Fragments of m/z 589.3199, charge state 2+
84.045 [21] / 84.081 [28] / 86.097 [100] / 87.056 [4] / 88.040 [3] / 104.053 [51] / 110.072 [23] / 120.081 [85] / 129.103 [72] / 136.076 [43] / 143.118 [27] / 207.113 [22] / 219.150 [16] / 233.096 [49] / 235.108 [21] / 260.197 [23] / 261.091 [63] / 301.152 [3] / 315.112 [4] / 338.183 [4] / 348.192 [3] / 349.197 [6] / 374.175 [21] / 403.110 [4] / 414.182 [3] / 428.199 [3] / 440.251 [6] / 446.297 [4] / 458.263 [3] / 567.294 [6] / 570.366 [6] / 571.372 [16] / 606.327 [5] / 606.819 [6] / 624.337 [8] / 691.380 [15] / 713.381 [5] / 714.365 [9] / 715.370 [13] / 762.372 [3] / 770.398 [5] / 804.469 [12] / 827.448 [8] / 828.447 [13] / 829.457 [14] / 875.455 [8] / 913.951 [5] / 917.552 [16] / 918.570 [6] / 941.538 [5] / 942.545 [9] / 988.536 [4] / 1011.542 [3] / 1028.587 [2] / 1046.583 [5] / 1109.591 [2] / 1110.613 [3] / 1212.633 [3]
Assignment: MELLMNSVKI (near certain, 99%)
Molecular formula: C51H92N12O15S2; Intensity explained: 45%; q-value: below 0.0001; Source protein: tRNA-uridine aminocarboxypropyltransferase 2 (Dtwd2, Q9D0U1); Species: Mus musculus; Order taken from the database: M5-N6, S7-V8, K9-I10
Peak assignments: 260.20 [y2]; 446.30 [y4]; 691.38 [y6]; 804.47 [y7]; 917.55 [y8]; 1046.58 [y9]; 261.09 [b2]; 374.18 [b3]; 1028.59 [y9-18]; 233.10 [a2]; 301.15 [internal NSV]; 84.05 [Imm-E-18]; 84.08 [Imm-K-17]; 86.10 [Imm-L/I]; 87.06 [Imm-N]; 104.05 [Imm-M]

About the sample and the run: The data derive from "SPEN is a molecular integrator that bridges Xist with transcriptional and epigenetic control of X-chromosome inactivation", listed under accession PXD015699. Taxonomy: Mus musculus. Protein cleavage by trypsin. The mass spectrometer used was Q Exactive HF-X, with HCD as the fragmentation method.